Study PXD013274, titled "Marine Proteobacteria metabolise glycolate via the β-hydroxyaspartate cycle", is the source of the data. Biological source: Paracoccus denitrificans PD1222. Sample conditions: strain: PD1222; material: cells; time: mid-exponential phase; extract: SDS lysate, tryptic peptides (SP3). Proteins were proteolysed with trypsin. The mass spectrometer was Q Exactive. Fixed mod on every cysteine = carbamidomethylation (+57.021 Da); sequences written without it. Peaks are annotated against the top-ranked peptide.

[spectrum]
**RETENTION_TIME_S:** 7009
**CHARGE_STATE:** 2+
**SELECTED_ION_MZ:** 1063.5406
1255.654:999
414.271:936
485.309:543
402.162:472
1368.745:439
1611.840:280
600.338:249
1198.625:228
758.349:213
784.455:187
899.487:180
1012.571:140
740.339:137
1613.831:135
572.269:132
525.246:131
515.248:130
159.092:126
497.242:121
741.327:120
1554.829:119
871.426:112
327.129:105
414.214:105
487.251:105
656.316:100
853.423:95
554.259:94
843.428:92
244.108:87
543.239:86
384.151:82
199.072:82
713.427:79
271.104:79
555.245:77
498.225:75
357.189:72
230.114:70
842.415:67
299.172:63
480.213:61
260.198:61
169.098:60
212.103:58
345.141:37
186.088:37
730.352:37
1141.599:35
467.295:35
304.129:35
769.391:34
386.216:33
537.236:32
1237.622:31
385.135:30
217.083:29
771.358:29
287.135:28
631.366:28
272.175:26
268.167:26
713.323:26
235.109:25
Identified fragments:
y(2) +LK: 260.20
y(4) +PG: 414.27
y(5) +A: 485.31
y(6) +D: 600.34
y(7) +I: 713.43
y(8) +A: 784.46
y(9) +D: 899.49
y(10) +I: 1012.57
y(11) +E: 1141.60
y(12) +G: 1198.63
y(13) +G: 1255.65
y(14) +I: 1368.75
y(15) +W: 1554.83
y(16) +G: 1611.84
b(2) +DT: 217.08
b(3) +Q: 345.14
b(4) +G: 402.16
b(5) +L: 515.25
b(6) +G: 572.27
b(7) +W: 758.35
b(8) +I: 871.43
y(15)-NH3++: 769.39
b(2)-H2O: 199.07
b(3)-H2O: 327.13
b(4)-H2O: 384.15
b(4)-NH3: 385.14
b(5)-H2O: 497.24
b(5)-NH3: 498.23
b(6)-H2O: 554.26
b(6)-NH3: 555.25
b(7)-H2O: 740.34
b(7)-NH3: 741.33
b(8)-H2O: 853.42
a(5): 487.25
a(7): 730.35
internal AP: 169.10
internal QG: 186.09
internal TQ-H2O: 212.10
internal TQ: 230.11
internal GW: 244.11
internal PGL: 268.17
internal TQG: 287.14
internal QGL: 299.17
internal GLGW: 414.21
immonium W: 159.09
Proposed sequence: DTQGLGWIGGEIDAIDAPGLK
Confidence in the match: 0.99
Could also be: none
PTMs: none
Calculated monoisotopic mass: 2125.0691 Da
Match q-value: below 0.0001
Source protein: Imidazole glycerol phosphate synthase subunit HisH (hisH, A1B385)
Taxon: Paracoccus denitrificans
Order taken from the database: D1-T2, P18-G19, L20-K21